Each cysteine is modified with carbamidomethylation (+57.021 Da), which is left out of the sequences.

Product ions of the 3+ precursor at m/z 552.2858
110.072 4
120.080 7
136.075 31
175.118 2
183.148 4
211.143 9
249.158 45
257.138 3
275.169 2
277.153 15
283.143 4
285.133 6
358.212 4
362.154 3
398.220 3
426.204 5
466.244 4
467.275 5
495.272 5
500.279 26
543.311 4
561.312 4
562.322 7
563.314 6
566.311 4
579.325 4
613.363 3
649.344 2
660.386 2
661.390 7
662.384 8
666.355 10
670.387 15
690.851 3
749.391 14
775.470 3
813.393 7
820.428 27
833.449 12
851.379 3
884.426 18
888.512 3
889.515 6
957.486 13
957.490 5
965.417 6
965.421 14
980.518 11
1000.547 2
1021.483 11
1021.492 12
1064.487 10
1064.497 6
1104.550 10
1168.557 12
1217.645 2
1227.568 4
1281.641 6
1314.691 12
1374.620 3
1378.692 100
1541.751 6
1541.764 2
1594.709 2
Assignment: IYPLFHAM[Oxidation]SLQYR
Reliability: 0.99
PTMs: oxidation on M8
Formula: C78H115N19O19S
Monoisotopic mass: 1653.8337 Da
Share of listed intensity explained: 65%
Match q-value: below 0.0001
Source protein: Thioredoxin domain-containing protein 8 (TXNDC8, A0A8D0J108)
Species: Sus scrofa
Marked peaks: y11 = 1378.69; a2 = 249.16; imm Y = 136.08; y7-64 = 820.43; y7 = 884.43; b2 = 277.15; y6-64 = 749.39; y11-64 = 1314.69; y8 = 1021.49; y9 = 1168.56; y5 = 666.36; y9-64 = 1104.55; internal PL = 211.14; y6 = 813.39; imm F = 120.08; internal FH = 285.13; y10 = 1281.64; y12 = 1541.75; internal PLFH = 495.27; y8-64 = 957.49; internal PLFHA = 566.31; y4-18 = 561.31; internal PLF = 358.21; y4 = 579.33; imm H = 110.07; internal PL-28 = 183.15; y3 = 466.24; internal FH-28 = 257.14; internal LFH = 398.22; y10-64 = 1217.65; y1 = 175.12

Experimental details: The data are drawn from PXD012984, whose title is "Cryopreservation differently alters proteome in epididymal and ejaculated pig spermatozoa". The sample was sourced from Sus scrofa domesticus. The sample: material: spermatozoa. Digested with trypsin. Instrument used: TripleTOF 5600.